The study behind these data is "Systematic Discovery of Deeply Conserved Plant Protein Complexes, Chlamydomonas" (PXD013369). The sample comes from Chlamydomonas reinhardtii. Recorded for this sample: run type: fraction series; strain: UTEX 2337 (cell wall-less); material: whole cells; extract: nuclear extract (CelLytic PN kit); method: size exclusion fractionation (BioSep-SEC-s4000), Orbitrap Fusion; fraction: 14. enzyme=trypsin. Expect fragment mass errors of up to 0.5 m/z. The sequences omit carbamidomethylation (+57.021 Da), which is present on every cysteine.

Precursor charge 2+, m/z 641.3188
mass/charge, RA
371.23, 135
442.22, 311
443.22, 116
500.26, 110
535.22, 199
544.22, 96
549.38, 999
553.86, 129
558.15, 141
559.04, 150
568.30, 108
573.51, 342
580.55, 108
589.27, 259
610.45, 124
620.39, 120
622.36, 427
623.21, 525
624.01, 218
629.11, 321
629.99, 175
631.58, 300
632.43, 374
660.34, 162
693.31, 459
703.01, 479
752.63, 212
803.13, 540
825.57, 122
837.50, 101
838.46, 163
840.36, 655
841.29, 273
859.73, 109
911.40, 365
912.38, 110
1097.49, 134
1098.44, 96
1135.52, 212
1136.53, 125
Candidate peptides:
#1 LAWAFASCEVK | confident
Molecular formula: C59H88N14O16S
Error: +0.5 ppm
Bond coverage: 7 of 10
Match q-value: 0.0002
Taxon: Chlamydomonas reinhardtii
Measured neutral mass: 1280.623 Da
Order taken from the database: L1-A2, C8-V10
Fragment assignments: 549.38 -> y_9^2, 840.36 -> y_7, 693.31 -> y_6, 622.36 -> y_5, 632.43 -> prec-18^2, 911.40 -> y_8, 442.22 -> b_4, 841.29 -> y_7 13C, 589.27 -> b_5, 1135.52 -> b_10, 535.22 -> y_4, 660.34 -> b_6, 371.23 -> b_3, 1097.49 -> y_9, 1136.53 -> b_10 13C, 443.22 -> b_4 13C, 912.38 -> y_8 13C, 1098.44 -> y_9 13C